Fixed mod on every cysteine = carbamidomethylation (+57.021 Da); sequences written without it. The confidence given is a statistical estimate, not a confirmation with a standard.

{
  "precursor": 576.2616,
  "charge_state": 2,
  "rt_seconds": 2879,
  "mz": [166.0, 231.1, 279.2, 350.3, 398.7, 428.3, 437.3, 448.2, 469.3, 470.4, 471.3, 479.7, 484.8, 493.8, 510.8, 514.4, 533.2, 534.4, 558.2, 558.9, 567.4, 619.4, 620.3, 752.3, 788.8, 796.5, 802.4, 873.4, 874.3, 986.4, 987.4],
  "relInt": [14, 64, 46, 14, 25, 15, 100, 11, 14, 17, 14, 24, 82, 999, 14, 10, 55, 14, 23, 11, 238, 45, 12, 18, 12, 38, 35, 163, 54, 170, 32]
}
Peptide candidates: {"RTDCPGDALF": 0.90}
Elemental formula: C48H74N14O17S; Precursor error: +0.8 ppm; Backbone bonds with an ion: 4 of 9; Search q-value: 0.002; Measured neutral mass: 1150.509 Da; Order not fixed by the main ion series: R1-C4, P5-D7
Explained peaks:
| m/z | ion |
|---|---|
| 493.8 | b_9++ |
| 567.4 | p-H2O++ |
| 986.4 | b_9+ |
| 873.4 | b_8+ |
| 437.3 | b_8++ |
| 484.8 | b_9-H2O++ |
| 533.2 | b_4+ |
| 874.3 | b_8+ isotope |
| 279.2 | y_2+ |
| 619.4 | y_6+ |
| 802.4 | b_7+ |
| 987.4 | b_9+ isotope |
| 534.4 | b_4+ isotope |
| 620.3 | y_6+ isotope |

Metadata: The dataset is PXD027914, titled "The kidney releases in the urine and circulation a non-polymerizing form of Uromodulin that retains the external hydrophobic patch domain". The specimen is from Homo sapiens. Recorded for this sample: method: Orbitrap Fusion Lumos, chymotrypsin digest, CID. Digestion protease: chymotrypsin. Precursors were fragmented using CID. Low-resolution MS/MS; allow 0.5 m/z on fragment masses.